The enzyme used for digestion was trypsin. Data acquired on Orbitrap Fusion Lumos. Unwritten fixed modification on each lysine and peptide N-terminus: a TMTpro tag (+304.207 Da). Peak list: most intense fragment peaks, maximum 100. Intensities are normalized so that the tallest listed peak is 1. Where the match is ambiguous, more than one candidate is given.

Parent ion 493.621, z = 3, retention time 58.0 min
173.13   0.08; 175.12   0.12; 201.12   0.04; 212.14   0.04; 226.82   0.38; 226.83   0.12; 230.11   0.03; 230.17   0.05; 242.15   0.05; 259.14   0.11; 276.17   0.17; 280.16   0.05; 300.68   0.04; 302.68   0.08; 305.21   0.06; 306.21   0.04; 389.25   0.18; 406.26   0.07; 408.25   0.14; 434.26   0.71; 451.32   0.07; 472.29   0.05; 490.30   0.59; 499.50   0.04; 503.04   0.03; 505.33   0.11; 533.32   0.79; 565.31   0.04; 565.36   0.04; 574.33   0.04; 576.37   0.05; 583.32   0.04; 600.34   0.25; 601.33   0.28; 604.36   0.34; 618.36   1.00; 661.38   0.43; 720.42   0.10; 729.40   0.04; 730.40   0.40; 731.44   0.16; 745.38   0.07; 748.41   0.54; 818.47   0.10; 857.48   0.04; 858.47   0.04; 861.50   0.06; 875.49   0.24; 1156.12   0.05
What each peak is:
int(SI-CO): 173.13
y1: 175.12
int(SI): 201.12
int(QT): 230.11
int(IQ): 242.15
y2-NH3: 259.14
y2: 276.17
y5-H2O++: 300.68
cleaved tag: 305.21
y3: 389.25
a1: 406.26
b1: 434.26
y4-H2O: 472.29
y4: 490.30
a2: 505.33
b2: 533.32
a3: 576.37
y5-H2O: 600.34
y5-NH3: 601.33
b3: 604.36
y5: 618.36
b4: 661.38
a5: 720.42
b5-H2O: 730.40
y6: 731.44
b5: 748.41
y7: 818.47
y8-H2O: 857.48
y8-NH3: 858.47
b6: 861.50
y8: 875.49
Assignment: EVAGSIQTLTR
Conf.: 0.99
Also possible: nothing close
Mods: only the fixed ones | Molecular formula: C57[13C]7H112N16[15N]2O21 | Bonds covered: 10 of 10 | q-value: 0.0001 | Neutral mass: 1477.841 Da | Order taken from the database: none